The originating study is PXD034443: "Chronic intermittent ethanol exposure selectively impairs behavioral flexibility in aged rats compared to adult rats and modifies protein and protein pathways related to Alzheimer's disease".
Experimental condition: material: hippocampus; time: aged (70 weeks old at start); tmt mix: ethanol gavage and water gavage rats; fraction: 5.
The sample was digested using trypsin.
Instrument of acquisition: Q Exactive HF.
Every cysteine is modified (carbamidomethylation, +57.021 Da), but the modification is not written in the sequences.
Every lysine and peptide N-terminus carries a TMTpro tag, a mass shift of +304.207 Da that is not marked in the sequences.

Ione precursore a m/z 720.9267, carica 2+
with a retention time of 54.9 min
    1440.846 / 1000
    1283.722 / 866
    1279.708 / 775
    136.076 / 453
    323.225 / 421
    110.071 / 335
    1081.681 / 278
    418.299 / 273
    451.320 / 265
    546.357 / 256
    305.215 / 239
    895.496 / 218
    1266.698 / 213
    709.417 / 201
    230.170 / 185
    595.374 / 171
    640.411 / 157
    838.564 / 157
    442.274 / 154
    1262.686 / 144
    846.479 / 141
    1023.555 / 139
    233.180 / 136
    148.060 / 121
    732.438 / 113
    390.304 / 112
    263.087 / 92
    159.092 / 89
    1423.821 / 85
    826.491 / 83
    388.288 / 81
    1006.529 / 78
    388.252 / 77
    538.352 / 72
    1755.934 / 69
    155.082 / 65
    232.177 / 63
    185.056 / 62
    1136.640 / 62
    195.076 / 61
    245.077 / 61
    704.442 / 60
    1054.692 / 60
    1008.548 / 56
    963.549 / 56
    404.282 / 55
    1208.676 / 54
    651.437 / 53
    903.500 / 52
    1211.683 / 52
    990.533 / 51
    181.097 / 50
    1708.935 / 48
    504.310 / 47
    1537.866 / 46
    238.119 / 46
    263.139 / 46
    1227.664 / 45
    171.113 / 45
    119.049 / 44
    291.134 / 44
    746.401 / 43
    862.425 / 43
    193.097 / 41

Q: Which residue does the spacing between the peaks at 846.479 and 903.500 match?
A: The match is glycine (G): gap 57.021, residue mass 57.021.

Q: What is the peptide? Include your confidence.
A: LQWNGSK 99%

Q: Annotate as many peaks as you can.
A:
451.320,y1 +K
538.352,y2 +S
595.374,y3 +G
709.417,y4 +N
895.496,y5 +W
1023.555,y6 +Q
418.299,b1 +L
546.357,b2 +Q
732.438,b3 +W
846.479,b4 +N
903.500,b5 +G
990.533,b6 +S
1006.529,y6-NH3
390.304,a1
704.442,a3
1440.846,p
159.092,W immonium
305.215,cleaved tag

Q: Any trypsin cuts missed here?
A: Zero missed sites.